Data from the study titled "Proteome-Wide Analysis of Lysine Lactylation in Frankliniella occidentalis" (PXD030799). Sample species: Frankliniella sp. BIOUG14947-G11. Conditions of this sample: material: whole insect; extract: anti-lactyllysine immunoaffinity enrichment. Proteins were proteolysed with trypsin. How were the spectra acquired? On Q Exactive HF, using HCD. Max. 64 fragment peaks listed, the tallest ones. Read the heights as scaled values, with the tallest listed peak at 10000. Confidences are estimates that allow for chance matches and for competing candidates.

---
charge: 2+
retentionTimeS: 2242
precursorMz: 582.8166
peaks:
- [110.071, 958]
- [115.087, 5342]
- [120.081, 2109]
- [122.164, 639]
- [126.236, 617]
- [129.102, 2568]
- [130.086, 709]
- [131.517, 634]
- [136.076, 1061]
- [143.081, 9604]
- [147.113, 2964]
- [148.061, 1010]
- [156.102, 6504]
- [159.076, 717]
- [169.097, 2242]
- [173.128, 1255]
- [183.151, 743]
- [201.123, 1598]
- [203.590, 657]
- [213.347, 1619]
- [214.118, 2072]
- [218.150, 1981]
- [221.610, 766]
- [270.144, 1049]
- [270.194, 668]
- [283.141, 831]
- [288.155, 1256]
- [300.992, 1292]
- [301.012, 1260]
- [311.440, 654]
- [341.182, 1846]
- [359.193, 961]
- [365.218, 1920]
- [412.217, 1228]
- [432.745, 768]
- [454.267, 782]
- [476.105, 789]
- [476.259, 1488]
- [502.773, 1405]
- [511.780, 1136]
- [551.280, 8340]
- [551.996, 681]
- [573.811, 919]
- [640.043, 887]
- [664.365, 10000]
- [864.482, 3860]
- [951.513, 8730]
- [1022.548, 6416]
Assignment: AAASK[Lactyl]LGEFAK
Estimated probability: 0.90
Mods: lactylation on K5
Chemical formula: C52H85N13O17
Precursor error: +0.0 ppm
Intensity explained: 75%
Observed mass: 1163.619 Da
Residues whose order the peaks leave open: G7-E8
Explained peaks: [(115.087, "a2"), (120.081, "imm. F"), (129.102, "y1-H2O"), (130.086, "y1-NH3"), (143.081, "b2"), (147.113, "y1"), (159.076, "internal AS"), (201.123, "y2-NH3"), (214.118, "b3"), (218.150, "y2"), (270.144, "internal SK[Lactyl]-H2O"), (283.141, "b4-H2O"), (288.155, "internal SK[Lactyl]"), (341.182, "internal ASK[Lactyl]-H2O"), (359.193, "internal ASK[Lactyl]"), (365.218, "y3"), (432.745, "y7^2+"), (476.259, "y8^2+"), (502.773, "y9-H2O^2+"), (511.780, "y9^2+"), (551.280, "y5"), (573.811, "prec-H2O^2+"), (664.365, "y6"), (864.482, "y7"), (951.513, "y8"), (1022.548, "y9")]